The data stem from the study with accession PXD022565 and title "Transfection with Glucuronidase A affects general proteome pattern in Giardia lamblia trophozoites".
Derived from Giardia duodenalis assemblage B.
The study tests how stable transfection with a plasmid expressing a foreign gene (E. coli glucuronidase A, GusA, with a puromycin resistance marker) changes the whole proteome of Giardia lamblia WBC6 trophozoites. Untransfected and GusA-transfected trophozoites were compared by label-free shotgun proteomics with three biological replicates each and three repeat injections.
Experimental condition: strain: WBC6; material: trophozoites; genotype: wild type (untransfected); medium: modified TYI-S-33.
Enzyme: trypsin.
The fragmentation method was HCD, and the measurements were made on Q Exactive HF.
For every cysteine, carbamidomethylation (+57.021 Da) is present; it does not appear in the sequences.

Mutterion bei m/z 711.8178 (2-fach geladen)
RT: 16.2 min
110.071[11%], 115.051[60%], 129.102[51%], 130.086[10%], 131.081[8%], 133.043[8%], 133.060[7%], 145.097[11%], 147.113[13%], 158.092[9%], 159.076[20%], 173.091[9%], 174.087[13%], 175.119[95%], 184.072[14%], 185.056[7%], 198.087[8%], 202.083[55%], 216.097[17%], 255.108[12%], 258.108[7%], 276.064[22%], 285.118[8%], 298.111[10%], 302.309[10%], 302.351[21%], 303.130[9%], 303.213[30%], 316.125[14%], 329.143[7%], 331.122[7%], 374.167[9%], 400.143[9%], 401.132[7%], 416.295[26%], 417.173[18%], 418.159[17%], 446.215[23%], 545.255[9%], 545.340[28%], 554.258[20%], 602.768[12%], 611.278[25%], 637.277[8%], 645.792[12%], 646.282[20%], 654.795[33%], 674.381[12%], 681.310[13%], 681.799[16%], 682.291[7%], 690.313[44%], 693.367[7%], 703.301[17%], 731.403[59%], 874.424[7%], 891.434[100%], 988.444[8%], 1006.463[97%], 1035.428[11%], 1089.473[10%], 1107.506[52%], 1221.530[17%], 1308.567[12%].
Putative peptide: [Carbamyl]-ASNTDCGEELKR (0.90)
Mods: carbamylation on the N-terminus
Molecular formula: C54H91N19O24S
Intensity explained: 72%
Backbone bonds with an ion: 11 of 11
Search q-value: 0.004
Precursor neutral mass: 1421.621 Da
Order not shown by the fragments: none
Identified fragments:
b1 115.051
Imm-C(cam) 133.043
y1-NH3 158.092
a2 174.087
y1 175.119
b2-H2O 184.072
NT-H2O internal 198.087
b2 202.083
NT internal 216.097
DC internal 276.064
SNT-H2O internal 285.118
b3-H2O 298.111
SNT internal 303.130
y2 303.213
b3 316.125
NTD internal 331.122
b4-NH3 400.143
y3 416.295
b4 417.173
SNTD internal 418.159
y7++ 446.215
y9-H2O++ 545.255
y4 545.340
y9++ 554.258
y10-NH3++ 602.768
y10++ 611.278
y11-H2O++ 645.792
y11-NH3++ 646.282
y11++ 654.795
y5 674.381
precursor-NH3++ 703.301
y6 731.403
y7 891.434
y8-H2O 988.444
y8 1006.463
y9 1107.506